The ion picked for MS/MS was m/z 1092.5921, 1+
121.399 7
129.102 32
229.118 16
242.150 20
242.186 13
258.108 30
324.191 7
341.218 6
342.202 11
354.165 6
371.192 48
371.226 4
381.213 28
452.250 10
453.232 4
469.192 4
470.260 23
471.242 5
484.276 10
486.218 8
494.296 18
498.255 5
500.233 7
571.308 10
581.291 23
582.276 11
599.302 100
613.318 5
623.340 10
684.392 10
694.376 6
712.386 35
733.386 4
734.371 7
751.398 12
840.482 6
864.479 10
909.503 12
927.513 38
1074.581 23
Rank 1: EVIQEIKSF (99%)
Molecular formula: C50H81N11O16; Precursor error: -1.3 ppm; Intensity explained: 87%; Backbone bonds with an ion: 7 of 8; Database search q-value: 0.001; Species: Homo sapiens; Stretches of unproven order: E1-V2
Fragment matches:
ion	m/z
b_2	229.118
int IQ	242.150
int IK	242.186
int QE	258.108
int VIQ	341.218
b_3	342.202
int IQE	371.192
int EIK	371.226
y_3	381.213
b_4-H2O	452.250
b_4-NH3	453.232
b_4	470.260
int IQEI	484.276
y_4	494.296
a_5	571.308
b_5-H2O	581.291
b_5-NH3	582.276
b_5	599.302
y_5	623.340
a_6	684.392
b_6-H2O	694.376
b_6	712.386
y_6-H2O	733.386
y_6-NH3	734.371
y_6	751.398
b_7	840.482
y_7	864.479
b_8-H2O	909.503
b_8	927.513
parent-H2O	1074.581

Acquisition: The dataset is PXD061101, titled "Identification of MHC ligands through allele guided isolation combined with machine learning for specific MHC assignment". Sampled organism(s): Homo sapiens. Recorded for this sample: strain: LP-1; material: cell line MHC class I immunopeptides; extract: 35% acetonitrile C18 elution. Protease digestion: not performed. Instrument used: Q Exactive. Fragmentation used: HCD.